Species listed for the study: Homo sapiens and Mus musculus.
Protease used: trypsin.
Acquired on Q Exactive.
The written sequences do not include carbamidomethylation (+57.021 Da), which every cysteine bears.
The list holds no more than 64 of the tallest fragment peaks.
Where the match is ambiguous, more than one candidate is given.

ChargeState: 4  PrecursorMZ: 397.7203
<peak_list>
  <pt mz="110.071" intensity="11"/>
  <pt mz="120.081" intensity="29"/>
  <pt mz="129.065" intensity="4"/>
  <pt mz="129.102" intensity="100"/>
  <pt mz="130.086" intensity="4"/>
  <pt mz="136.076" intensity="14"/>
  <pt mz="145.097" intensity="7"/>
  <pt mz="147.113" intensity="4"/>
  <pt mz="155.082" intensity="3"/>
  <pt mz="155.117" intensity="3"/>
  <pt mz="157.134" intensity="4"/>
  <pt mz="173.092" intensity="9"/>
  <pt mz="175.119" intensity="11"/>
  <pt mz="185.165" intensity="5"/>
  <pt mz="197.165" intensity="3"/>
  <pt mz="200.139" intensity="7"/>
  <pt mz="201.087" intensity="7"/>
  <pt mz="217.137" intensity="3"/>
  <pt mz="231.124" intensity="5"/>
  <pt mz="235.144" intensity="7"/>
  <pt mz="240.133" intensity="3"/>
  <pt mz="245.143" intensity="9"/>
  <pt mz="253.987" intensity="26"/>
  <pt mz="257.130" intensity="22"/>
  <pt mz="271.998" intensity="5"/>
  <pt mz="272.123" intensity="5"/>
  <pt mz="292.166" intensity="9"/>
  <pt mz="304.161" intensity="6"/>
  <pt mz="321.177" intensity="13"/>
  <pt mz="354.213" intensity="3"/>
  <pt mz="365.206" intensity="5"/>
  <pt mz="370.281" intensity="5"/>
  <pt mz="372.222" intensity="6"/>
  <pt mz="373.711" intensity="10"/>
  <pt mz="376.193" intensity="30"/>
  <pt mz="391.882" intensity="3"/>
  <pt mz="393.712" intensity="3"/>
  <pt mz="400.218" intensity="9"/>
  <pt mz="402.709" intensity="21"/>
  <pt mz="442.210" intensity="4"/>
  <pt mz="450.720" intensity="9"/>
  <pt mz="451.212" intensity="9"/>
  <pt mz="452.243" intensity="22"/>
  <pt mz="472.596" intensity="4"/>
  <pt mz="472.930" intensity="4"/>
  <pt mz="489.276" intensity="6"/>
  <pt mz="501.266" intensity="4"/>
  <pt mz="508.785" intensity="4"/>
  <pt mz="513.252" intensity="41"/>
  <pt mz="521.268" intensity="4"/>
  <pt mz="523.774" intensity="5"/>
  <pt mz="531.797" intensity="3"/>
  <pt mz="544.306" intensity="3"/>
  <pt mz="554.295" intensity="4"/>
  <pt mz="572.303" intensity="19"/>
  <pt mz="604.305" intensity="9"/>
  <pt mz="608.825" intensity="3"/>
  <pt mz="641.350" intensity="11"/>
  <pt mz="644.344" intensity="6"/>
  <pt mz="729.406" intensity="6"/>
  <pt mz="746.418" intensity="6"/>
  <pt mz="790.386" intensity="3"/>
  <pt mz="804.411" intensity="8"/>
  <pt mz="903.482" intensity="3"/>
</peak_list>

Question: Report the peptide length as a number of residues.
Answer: Residue count: 15.

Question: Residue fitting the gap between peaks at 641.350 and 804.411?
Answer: The step is 163.061; tyrosine (Y) has residue mass 163.063 and matches it.

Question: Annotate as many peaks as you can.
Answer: 110.071 imm H, 136.076 imm Y, 145.097 a2+, 155.082 b2-H2O+, 173.092 b2+, 175.119 y1+, 200.139 internal-AK, 201.087 internal-AE, 257.130 y5++, 272.123 internal-AEA, 292.166 internal-YK, 321.177 y6++, 354.213 b4-H2O+, 372.222 b4+, 376.193 y4+, 400.218 internal-AKAE, 402.709 y7++, 452.243 y8++, 472.596 y13+++, 472.930 y13+++ M+1, 501.266 b5+, 508.785 y9++, 513.252 y5+, 544.306 y10++, 554.295 b6-H2O+, 572.303 b6+, 608.825 y11++, 641.350 y6+, 644.344 y12++, 804.411 y7+, 903.482 y8+

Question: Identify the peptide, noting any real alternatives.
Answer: TAKAEAIVYKHGSGR
Confidence in the match: 99%
Alternatives: n/a